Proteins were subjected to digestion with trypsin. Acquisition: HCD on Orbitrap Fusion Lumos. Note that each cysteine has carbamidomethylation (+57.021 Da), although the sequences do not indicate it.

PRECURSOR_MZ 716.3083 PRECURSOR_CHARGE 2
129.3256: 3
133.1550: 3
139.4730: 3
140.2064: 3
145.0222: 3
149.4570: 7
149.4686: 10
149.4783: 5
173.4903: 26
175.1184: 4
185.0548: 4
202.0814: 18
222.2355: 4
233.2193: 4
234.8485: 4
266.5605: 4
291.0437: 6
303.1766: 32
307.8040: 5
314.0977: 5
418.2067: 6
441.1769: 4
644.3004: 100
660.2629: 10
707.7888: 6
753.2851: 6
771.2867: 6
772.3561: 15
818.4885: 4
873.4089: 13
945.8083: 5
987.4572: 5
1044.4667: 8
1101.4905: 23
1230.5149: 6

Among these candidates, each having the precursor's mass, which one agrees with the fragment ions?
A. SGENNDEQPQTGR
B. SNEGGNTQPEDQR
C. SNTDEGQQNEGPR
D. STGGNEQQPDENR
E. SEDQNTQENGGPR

SNEGGNTQPEDQR, listed as B.

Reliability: 0.99
Peak labels: 175.1184 = y1+; 185.0548 = b2-NH3+; 202.0814 = b2+; 303.1766 = y2+; 314.0977 = b3-NH3+; 418.2067 = y3+; 644.3004 = y5+; 660.2629 = b7+; 707.7888 = parent-NH3++; 771.2867 = b8-NH3+; 772.3561 = y6+; 873.4089 = y7+; 987.4572 = y8+; 1044.4667 = y9+; 1101.4905 = y10+; 1230.5149 = y11+